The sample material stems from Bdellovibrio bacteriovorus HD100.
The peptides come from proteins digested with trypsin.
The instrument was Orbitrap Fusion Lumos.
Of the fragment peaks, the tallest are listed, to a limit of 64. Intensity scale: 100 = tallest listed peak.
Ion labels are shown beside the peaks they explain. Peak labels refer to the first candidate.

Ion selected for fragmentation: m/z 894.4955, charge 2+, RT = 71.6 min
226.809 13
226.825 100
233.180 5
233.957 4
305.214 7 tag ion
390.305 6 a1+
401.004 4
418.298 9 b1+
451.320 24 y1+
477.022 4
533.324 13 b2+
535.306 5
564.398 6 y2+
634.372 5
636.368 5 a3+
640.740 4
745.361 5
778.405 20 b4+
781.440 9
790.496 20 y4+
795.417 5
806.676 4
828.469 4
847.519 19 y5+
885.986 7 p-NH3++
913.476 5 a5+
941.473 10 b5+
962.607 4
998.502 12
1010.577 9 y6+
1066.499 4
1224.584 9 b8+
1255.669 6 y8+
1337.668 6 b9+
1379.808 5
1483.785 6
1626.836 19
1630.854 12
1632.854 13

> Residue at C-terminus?
K (lysine).

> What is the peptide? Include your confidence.
(+304.21)-LDMNYGPEIK(+304.21)
Match probability: 99%

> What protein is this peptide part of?
DUF1266 domain-containing protein (Bd3309, Q6MI61), residues 64 to 73.

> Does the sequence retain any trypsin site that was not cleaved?
Missed cleavages: none.

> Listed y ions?
y1, y2, y4, y5, y6 and y8.

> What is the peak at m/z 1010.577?
What appears at m/z 1010.577 is y6+, namely the last 6 residues (YGPEIK), charge 1+.